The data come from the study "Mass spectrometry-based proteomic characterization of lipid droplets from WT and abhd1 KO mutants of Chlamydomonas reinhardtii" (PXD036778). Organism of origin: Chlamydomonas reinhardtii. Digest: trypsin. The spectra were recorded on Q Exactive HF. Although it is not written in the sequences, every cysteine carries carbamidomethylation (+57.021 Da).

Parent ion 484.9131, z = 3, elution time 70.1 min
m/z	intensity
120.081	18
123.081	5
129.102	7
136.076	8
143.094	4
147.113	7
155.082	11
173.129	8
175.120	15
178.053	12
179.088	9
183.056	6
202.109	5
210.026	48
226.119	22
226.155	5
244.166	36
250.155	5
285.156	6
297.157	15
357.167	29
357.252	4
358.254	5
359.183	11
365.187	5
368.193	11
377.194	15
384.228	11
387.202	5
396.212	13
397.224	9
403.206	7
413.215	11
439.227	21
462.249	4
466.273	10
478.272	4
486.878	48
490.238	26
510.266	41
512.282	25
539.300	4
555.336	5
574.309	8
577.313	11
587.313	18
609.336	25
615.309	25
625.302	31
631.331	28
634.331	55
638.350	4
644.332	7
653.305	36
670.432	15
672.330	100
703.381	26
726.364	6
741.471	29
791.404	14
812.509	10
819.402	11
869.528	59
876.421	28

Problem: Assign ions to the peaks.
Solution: 175.120 y1+ +R | 377.194 y2+ +W[Oxidation] | 577.313 y4+ +SL | 634.331 y5+ +G | 615.309 b5+ | 672.330 b6+ +G | 819.402 b7+ +F | 876.421 b8+ +G | 359.183 y2-H2O+ | 173.129 a2+ | 587.313 a5+ | 644.332 a6+ | 791.404 a7+ | 120.081 imm(F)

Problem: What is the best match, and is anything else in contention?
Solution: TVREEGFGSLW[Oxidation]R (high)